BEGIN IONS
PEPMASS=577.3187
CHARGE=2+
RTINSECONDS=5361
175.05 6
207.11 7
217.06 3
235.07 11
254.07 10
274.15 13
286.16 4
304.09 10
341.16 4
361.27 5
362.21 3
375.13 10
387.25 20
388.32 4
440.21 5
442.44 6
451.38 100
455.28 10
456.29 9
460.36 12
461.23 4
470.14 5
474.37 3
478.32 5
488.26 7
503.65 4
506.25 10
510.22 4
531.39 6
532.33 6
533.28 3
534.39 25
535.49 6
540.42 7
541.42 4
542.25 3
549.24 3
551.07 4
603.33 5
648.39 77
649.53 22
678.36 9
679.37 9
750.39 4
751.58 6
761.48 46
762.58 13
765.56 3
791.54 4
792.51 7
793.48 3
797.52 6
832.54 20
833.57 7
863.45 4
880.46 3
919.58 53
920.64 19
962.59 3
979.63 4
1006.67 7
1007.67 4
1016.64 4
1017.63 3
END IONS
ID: FSSALNFLVR [fairly high]
Mods: none
Elemental formula: C54H84N14O14
Calculated mass: 1152.6291 Da
Error: -5.5 ppm
Share of listed intensity explained: 76%
Protein: Ascorbate-specific PTS system EIIC component (sgaT, Q600R6)
Residues: 39-48
Protein's organism: Mesomycoplasma hyopneumoniae
Cleavage: one end was not made by the enzyme
Order not fixed by the main ion series: none
Annotated peaks: {"y1": 175.05, "a2": 207.11, "b2-H2O": 217.06, "b2": 235.07, "y2": 274.15, "b3-H2O": 304.09, "b4-H2O": 375.13, "y3": 387.25, "y3 isotope": 388.32, "y8-H2O++": 451.38, "y8++": 460.36, "a5": 478.32, "b5-H2O": 488.26, "b5": 506.25, "y4": 534.39, "y4 isotope": 535.49, "b6-NH3": 603.33, "y5": 648.39, "y5 isotope": 649.53, "b7-NH3": 750.39, "y6": 761.48, "y6 isotope": 762.58, "y7": 832.54, "y7 isotope": 833.57, "b8-NH3": 863.45, "b8": 880.46, "y8": 919.58, "y8 isotope": 920.64, "b9-NH3": 962.59, "b9": 979.63, "y9": 1006.67, "y9 isotope": 1007.67}

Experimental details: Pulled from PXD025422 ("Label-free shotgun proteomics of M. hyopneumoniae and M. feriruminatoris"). Species in the dataset: Mesomycoplasma hyopneumoniae 232 and Mycoplasma feriruminatoris. The proteins underwent trypsin digestion. Data were collected with CID fragmentation on LTQ Orbitrap Velos. Expect fragment mass errors of up to 0.5 m/z.